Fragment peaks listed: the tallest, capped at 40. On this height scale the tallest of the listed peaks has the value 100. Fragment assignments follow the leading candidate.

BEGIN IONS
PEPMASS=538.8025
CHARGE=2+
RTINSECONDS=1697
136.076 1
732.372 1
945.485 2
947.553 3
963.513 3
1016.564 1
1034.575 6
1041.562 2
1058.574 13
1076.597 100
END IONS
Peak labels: 945.485 b7+; 947.553 y7+; 1076.597 precursor+
Candidates, best first:
* ERFERRAL: fairly confident
Chemical formula: C46H77N17O13
Backbone bonds with an ion: 2 of 7
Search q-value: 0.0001

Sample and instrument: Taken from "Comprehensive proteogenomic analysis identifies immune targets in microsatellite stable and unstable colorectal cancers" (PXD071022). The sample was obtained from Homo sapiens. The spectra come from peptides that were not subjected to protease digestion. The measurements were made on Orbitrap Ascend.